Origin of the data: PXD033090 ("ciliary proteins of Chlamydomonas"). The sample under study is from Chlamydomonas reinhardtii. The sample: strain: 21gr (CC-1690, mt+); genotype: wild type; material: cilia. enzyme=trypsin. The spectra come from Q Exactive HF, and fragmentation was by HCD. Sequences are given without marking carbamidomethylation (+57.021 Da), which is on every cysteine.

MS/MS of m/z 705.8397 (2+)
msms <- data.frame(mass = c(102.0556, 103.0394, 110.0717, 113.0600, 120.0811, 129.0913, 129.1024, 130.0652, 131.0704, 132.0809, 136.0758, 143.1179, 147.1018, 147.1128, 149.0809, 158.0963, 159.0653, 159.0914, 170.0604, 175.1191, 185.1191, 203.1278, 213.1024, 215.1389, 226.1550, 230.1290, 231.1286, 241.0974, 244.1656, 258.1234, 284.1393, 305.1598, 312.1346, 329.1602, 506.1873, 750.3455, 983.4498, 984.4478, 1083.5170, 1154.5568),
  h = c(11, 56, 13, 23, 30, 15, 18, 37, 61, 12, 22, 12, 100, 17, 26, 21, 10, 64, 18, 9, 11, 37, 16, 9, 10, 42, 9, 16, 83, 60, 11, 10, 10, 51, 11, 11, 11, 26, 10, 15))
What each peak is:
- 102.0556: Imm-E
- 120.0811: Imm-F
- 129.1024: y1-H2O
- 147.1128: y1
- 159.0914: Imm-W
- 226.1550: y2-H2O
- 230.1290: a2
- 244.1656: y2
- 258.1234: b2
- 329.1602: b3
- 506.1873: internal-FEND
- 983.4498: y8
Peptide matches:
1) WAAVSFFENDPK - 90%
Monoisotopic mass: 1409.6616 Da
Error: +2.3 ppm
Bonds covered: 5 of 11
Source protein: Uncharacterized protein (CHLRE_01g009800v5, A8JCZ9)
Residues: 145-156
Order taken from the database: W1-A2, S5-D10